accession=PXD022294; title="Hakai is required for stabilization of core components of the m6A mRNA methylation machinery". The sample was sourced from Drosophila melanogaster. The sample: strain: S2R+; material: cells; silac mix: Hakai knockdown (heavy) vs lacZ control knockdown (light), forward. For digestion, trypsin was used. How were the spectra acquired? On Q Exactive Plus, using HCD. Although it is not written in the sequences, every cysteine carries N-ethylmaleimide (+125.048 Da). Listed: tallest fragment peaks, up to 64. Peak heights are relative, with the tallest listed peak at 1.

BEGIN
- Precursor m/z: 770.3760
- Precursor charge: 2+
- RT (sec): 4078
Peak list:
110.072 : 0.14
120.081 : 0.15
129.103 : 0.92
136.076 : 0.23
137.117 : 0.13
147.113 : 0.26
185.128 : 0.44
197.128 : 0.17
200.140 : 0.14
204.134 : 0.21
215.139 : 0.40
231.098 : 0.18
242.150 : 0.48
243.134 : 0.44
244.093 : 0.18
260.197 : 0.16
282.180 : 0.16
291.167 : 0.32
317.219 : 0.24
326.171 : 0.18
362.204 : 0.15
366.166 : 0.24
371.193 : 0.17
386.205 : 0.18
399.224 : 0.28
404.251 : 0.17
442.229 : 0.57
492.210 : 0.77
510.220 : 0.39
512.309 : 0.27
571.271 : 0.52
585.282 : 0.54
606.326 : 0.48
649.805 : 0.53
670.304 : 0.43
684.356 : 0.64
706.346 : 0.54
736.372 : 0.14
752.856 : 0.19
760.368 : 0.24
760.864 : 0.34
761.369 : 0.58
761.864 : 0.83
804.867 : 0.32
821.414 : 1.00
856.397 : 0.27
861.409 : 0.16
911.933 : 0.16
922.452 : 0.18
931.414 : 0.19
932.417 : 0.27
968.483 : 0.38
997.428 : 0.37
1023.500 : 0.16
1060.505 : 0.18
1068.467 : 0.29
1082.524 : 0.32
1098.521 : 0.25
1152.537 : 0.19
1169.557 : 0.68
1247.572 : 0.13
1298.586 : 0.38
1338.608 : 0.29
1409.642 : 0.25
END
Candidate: GALESNFHLEGAER[Label:13C(6)15N(4)]
Certainty: 99%
Molecular formula: C59[13C]6H100N16[15N]4O23; Matched intensity: 49%; Bond coverage: 10 of 13; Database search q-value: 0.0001; Protein match: Adipocyte plasma membrane-associated protein Hemomucin (Hmu, Q9VB46); Location: 48-61; Organism: Drosophila melanogaster; Precursor neutral mass: 1538.737 Da
Fragment assignments: y1 (185.128), y4 (442.229), y5 (571.271), y6 (684.356), y7 (821.414), y8 (968.483), y9 (1082.524), y10 (1169.557), y10++ (585.282), y11++ (649.805), y12++ (706.346), b3 (242.150), b4 (371.193), b8 (856.397), b10 (1098.521), y10-NH3 (1152.537), b13-NH3 (1338.608), p-H2O++ (761.369), p-NH3++ (761.864), int. LE-CO (215.139), int. LE (243.134), Imm-H (110.072), Imm-F (120.081)